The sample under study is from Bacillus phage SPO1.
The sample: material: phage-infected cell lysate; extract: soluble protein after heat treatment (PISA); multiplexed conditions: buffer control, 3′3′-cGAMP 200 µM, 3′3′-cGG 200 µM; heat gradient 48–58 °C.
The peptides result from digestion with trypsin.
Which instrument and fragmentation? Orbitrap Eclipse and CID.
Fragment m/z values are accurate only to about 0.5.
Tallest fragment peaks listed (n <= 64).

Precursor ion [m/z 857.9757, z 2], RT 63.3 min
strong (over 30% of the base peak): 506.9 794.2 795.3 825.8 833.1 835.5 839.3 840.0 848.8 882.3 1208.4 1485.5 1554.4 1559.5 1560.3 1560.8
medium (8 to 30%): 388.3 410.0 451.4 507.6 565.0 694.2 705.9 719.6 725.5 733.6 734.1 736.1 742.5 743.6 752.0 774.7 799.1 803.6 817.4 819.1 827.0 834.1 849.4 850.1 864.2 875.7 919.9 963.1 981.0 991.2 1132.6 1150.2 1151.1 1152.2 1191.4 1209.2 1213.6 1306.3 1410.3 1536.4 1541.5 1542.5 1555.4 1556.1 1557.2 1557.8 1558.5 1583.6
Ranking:
* [+304.2071]-SDNLVSTENK[+304.2071]	confident
Mods: a TMTpro tag on the N-terminus and a TMTpro tag on K10
Elemental formula: C60[13C]14H125N15[15N]4O26
Theoretical neutral mass: 1713.9394 Da
Mass error: -1.5 ppm
Backbone bonds with an ion: 6 of 9
Precursor neutral mass: 1713.937 Da
Order not shown by the fragments: S1-D2, N3-L4, N9-K10
Assignments: y2 +NK[+304.2071] at 565.0, y3 +E at 694.2, y4 +T at 795.3, y5 +S at 882.3, y8 +NLV at 1208.4, b2 +[+304.2071]-SD at 506.9, b4 +NL at 734.1, b5 +V at 833.1, b8 +STE at 1150.2, y5-H2O at 864.2, y8-NH3 at 1191.4, parent-H2O 2+ at 848.8, b5 M+1 at 834.1, b8 M+1 at 1151.1, y8 M+1 at 1209.2